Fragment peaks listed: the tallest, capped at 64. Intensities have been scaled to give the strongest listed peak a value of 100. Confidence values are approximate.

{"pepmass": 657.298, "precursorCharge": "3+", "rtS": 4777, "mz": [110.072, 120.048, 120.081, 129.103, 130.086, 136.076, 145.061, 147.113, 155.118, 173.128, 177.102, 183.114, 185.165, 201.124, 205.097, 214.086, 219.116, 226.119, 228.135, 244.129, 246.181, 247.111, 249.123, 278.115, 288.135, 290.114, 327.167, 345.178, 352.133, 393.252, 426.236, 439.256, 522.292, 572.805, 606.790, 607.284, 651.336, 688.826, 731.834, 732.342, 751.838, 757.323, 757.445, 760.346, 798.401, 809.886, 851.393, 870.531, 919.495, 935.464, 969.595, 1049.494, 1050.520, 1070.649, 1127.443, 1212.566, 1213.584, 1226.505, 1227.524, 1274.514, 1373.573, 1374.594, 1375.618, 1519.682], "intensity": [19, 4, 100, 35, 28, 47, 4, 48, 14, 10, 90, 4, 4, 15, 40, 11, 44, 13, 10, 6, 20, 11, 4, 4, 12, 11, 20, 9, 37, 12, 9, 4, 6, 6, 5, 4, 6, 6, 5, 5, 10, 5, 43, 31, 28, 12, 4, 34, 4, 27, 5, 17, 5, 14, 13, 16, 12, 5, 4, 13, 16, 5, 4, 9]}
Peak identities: 120.081 -> Imm-F, 177.102 -> a2, 147.113 -> y1, 136.076 -> Imm-Y, 219.116 -> internal-M[Oxidation]V-28, 205.097 -> b2, 352.133 -> b3, 129.103 -> y1-18, 760.346 -> y12(2+), 798.401 -> y6, 130.086 -> y1-17, 935.464 -> y7, 246.181 -> y2, 110.072 -> Imm-H, 1049.494 -> y8, 1212.566 -> y9, 226.119 -> internal-VGS-18, 288.135 -> b3-64, 809.886 -> y13(2+), 393.252 -> y3, 247.111 -> internal-M[Oxidation]V, 751.838 -> y12-17(2+), 1519.682 -> y12, 651.336 -> y5, 244.129 -> internal-VGS, 522.292 -> y4, 606.790 -> y9(2+), 731.834 -> y11(2+), 145.061 -> internal-GS, 1375.618 -> y10, 278.115 -> internal-YN
Peptide: GFM[Oxidation]VGSYYNHFEEFVK
Match probability: 99%
Mods: oxidation on M3
Chemical formula: C93H124N20O26S
Theoretical neutral mass: 1968.8716 Da
Bond coverage: 14 of 15
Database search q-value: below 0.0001
Neutral mass: 1968.872 Da
Residues the ladder does not order: G1-F2

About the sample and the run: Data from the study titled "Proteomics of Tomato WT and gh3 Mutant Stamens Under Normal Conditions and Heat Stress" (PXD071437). This one is from Solanum lycopersicum. Sample details: strain: Micro-Tom; material: stamens from 10 mm floral buds. Proteolysis: trypsin. Instrument = Q Exactive.